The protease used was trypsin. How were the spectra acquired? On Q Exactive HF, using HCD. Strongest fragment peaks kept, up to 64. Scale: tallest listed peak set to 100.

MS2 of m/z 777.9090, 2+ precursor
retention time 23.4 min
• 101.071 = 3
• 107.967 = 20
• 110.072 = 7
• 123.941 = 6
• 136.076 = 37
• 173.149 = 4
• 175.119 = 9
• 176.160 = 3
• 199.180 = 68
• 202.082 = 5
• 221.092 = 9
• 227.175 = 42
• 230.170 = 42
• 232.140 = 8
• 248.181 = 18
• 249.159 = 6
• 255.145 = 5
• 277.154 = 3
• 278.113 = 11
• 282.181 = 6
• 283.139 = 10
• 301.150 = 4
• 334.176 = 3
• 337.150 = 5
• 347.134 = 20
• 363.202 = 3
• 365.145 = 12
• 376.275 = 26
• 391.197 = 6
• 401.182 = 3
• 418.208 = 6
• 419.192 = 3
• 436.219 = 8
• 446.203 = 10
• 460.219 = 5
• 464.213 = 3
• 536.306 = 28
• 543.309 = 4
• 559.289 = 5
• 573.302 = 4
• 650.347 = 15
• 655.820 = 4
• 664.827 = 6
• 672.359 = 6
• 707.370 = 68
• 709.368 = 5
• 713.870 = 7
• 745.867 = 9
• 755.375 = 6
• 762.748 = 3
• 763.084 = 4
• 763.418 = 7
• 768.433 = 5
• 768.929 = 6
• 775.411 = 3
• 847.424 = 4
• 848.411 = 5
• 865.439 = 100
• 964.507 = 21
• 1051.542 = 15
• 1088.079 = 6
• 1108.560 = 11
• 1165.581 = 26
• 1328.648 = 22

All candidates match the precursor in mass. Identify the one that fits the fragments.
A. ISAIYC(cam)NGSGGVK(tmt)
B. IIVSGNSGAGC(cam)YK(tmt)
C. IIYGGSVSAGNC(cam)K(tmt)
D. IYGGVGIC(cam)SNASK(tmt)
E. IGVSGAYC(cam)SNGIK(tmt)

C, IIYGGSVSAGNC(cam)K(tmt). b and y ions matched: 1 for A, 4 for B, 12 for C, 4 for D and 1 for E.

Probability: 0.99
Ion assignments:
- y_6, 865.439
- a_2, 199.180
- y_4, 707.370
- whole tag, 230.170
- b_2, 227.175
- immonium Y, 136.076
- y_2, 536.306
- y_10, 1165.581
- y_1, 376.275
- y_11, 1328.648
- y_7, 964.507
- y_3, 650.347
- y_8, 1051.542
- int. YGGS, 365.145
- y_9, 1108.560
- int. YGG, 278.113
- int. YG, 221.092
- int. IY-CO, 249.159
- y_11 2+, 664.827
- int. IYGG, 391.197
- y_6-NH3, 848.411
- int. GGS, 202.082
- y_6-H2O, 847.424
- int. GGSV, 301.150
- b_6-H2O, 573.302
- y_11-H2O 2+, 655.820
- int. IY, 277.154
- int. IYG, 334.176